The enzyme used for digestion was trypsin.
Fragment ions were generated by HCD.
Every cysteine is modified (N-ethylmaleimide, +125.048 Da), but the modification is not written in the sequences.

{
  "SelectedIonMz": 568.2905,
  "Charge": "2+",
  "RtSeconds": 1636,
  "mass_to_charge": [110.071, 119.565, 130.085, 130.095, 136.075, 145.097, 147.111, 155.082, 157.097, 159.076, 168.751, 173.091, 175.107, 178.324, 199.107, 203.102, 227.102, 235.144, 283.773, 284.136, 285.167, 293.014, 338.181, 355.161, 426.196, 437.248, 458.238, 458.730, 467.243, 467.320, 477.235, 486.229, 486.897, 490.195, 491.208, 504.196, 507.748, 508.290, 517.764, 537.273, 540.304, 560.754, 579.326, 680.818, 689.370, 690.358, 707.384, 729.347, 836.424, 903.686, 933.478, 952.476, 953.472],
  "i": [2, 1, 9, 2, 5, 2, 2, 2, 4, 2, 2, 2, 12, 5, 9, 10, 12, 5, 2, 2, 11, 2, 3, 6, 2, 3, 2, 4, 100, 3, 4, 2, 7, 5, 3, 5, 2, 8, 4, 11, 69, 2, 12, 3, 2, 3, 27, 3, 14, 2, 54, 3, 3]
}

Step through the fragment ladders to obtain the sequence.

At charge 2+, a precursor m/z of 568.2905 gives a neutral mass of 1134.566 Da.

In the y series, reading runs from the C-terminus and begins at water plus a proton (19.018):
y2 338.181: +319.163 = a gap consistent with R + Y
y3 437.248: +99.067 = V
y4 508.290: +71.042 = A
y5 579.326: +71.036 = A
y6 707.384: +128.058 = Q
y7 836.424: +129.040 = E
y8 933.478: +97.054 = P
How far from the last y ion to MH+? 202.10 = a gap consistent with A + M, or T + T

Together the steps give {202.10}PEQAAV{319.163}, with each open stretch written as its mass.

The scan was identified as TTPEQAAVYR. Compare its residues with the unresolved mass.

TT accounts for the 202.10 gap (calc. 202.095).
YR accounts for the 319.163 gap (calc. 319.164).
Its calculated mass is 1134.567 Da, and the precursor gives 1134.566.

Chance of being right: 99%
Assigned peaks:
- Imm-Y, 136.08
- a2, 175.11
- int TP, 199.11
- b2, 203.10
- int PE, 227.10
- y2, 338.18
- int PEQ, 355.16
- int PEQA, 426.20
- y3, 437.25
- y8-H2O++, 458.24
- y8-NH3++, 458.73
- y8++, 467.24
- y4, 508.29
- y9++, 517.76
- y5, 579.33
- y6-NH3, 690.36
- y6, 707.38
- y7, 836.42
- y8, 933.48